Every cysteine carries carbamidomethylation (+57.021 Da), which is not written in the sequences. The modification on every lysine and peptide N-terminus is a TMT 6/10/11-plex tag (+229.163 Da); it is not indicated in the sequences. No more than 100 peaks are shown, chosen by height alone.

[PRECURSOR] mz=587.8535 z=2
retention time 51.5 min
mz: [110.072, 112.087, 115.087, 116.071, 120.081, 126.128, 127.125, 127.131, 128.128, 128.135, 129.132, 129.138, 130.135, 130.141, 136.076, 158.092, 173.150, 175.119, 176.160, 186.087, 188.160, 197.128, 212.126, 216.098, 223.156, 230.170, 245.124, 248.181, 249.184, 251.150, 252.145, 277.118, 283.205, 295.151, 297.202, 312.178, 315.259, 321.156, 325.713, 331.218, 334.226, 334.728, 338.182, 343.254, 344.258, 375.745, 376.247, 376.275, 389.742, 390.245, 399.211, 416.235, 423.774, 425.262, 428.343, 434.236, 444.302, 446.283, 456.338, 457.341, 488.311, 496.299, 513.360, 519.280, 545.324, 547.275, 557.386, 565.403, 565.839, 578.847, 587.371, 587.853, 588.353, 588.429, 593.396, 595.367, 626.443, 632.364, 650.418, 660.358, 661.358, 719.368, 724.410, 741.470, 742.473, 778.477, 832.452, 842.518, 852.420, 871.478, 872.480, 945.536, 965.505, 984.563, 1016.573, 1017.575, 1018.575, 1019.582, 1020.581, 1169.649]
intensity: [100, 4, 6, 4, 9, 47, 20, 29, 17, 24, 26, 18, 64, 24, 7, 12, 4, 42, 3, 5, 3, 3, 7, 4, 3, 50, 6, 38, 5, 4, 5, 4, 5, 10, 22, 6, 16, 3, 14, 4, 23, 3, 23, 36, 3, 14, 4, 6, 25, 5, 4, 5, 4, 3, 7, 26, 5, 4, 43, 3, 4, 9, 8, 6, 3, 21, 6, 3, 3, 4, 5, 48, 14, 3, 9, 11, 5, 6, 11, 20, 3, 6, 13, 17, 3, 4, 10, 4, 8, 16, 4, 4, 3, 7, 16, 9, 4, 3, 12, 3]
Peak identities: [(112.087, "imm(R-17)"), (126.128, "tag reporter"), (127.125, "tag reporter"), (127.131, "tag reporter"), (128.128, "tag reporter"), (128.135, "tag reporter"), (129.132, "tag reporter"), (129.138, "tag reporter"), (130.135, "tag reporter"), (130.141, "tag reporter"), (158.092, "y1-17"), (175.119, "y1"), (230.170, "whole tag"), (245.124, "y2-17"), (315.259, "a1"), (343.254, "b1"), (344.258, "b1 isotope"), (428.343, "a2"), (434.236, "y4"), (456.338, "b2"), (457.341, "b2 isotope"), (513.360, "b3"), (578.847, "precursor-18^2+"), (587.853, "precursor^2+"), (588.353, "precursor^2+ isotope"), (626.443, "b4"), (719.368, "y7"), (741.470, "b5"), (742.473, "b5 isotope"), (832.452, "y8"), (842.518, "b6")]
Peptide matches:
1) LLGIDTASR, 99%
Calculated mass: 1173.6920 Da | Precursor mass error: +0.4 ppm | Backbone bonds with an ion: 7 of 8 | Observed mass: 1173.692 Da | Stretches of unproven order: A7-S8
Probably mixed in: LIHGQLFEVAIHR (3+, m/z 588.02): y2 312.178, y3 425.262, y4 496.299, b3 593.396, y5 595.367, b4 650.418, y6 724.410, b5 778.477, y7 871.478, y8 984.563, y10 1169.649

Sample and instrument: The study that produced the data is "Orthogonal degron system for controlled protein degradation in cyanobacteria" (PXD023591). Biological source: Synechococcus elongatus PCC 7942 = FACHB-805. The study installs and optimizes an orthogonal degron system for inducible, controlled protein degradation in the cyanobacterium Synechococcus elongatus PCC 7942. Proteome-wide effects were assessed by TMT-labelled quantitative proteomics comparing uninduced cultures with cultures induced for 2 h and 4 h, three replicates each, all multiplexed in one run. The sample: strain: PCC 7942; method: TMT labelling, nanoLC-MS/MS Q Exactive HF-X, HCD DDA; mixed conditions: uninduced, 2 h induced, 4 h induced degron system (3 replicates each). Protease for the digest: trypsin.